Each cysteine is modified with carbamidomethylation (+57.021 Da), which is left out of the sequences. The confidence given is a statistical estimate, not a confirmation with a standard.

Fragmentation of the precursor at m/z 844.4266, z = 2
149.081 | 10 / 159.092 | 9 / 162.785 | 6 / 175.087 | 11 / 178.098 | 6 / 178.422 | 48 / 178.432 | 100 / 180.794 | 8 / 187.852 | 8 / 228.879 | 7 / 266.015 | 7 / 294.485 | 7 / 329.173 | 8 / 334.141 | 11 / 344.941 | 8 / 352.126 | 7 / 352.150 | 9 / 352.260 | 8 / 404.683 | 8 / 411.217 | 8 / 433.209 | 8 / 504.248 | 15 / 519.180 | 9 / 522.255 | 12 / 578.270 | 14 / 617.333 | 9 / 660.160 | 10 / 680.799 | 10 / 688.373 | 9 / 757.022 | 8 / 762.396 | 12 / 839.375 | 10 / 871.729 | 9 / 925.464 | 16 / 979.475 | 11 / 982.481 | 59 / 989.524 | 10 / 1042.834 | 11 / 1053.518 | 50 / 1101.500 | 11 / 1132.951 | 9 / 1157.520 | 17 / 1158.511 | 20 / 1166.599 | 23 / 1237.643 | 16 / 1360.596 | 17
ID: SYTVAIAGYALAQM[+15.9949]GR (very high)
Modified residues: oxidation on M14 | Chemical formula: C74H118N20O23S | Precursor mass error: -0.8 ppm | Bonds covered: 8 of 15 | Species: Homo sapiens | Order not shown by the fragments: S1-T3, A10-L11, A12-R16
Assignments: 334.14 is b3-H2O+ | 352.15 is b3+ | 433.21 is b4-H2O+ | 504.25 is b5-H2O+ | 522.26 is b5+ | 578.27 is y5+ | 617.33 is b6-H2O+ | 688.37 is b7-H2O+ | 762.40 is y7+ | 925.46 is y8+ | 979.48 is b10-H2O+ | 982.48 is y9+ | 989.52 is y10-CH4SO+ | 1053.52 is y10+ | 1166.60 is y11+ | 1237.64 is y12+

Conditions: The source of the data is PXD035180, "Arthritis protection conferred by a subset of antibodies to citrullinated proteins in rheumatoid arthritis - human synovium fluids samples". organism=Homo sapiens. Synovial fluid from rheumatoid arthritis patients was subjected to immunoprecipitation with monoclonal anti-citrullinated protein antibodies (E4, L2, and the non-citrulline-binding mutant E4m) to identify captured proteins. The sample: material: synovial fluid, immunoprecipitated; clinical group: rheumatoid arthritis. The protease used was trypsin. Instrument = Orbitrap Fusion Lumos; fragmentation = HCD.